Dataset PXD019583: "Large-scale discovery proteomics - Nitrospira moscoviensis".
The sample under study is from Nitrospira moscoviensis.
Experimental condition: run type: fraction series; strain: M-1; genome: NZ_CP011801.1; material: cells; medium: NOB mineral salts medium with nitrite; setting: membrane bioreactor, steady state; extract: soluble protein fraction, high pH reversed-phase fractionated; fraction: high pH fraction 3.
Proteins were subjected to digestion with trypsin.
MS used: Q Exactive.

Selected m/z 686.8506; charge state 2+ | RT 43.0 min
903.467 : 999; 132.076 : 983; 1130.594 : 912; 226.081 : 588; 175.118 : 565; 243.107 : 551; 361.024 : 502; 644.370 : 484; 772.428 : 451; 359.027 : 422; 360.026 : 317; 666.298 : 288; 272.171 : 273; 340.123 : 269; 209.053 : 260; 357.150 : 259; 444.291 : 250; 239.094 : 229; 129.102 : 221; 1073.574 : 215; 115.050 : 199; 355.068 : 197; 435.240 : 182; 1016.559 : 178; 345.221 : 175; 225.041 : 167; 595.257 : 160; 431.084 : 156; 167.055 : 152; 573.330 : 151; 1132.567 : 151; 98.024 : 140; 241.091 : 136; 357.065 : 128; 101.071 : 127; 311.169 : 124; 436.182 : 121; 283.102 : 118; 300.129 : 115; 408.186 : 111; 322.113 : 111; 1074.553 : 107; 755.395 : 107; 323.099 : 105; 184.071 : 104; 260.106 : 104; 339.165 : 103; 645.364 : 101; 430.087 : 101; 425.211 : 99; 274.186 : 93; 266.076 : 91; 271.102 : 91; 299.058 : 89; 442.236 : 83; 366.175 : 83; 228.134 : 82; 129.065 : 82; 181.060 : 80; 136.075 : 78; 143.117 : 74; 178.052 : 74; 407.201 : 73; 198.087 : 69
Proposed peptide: NQGGIMQAEVAVR [firm]
Formula: C56H97N19O19S; Share of listed intensity explained: 49%; Species: Nitrospira moscoviensis; Measured neutral mass: 1371.687 Da; Residues the ladder does not order: N1-Q2
Matched peaks: 903.467 (y8), 1130.594 (y11), 226.081 (b2-NH3), 175.118 (y1), 243.107 (b2), 644.370 (y6), 772.428 (y7), 340.123 (b4-NH3), 357.150 (b4), 444.291 (y4), 1073.574 (y10), 115.050 (int(GG)), 1016.559 (y9), 345.221 (y3), 573.330 (y5), 101.071 (Q immonium), 283.102 (b3-NH3), 300.129 (b3), 755.395 (y7-NH3), 260.106 (int(MQ)), 274.186 (y2), 228.134 (int(GGI))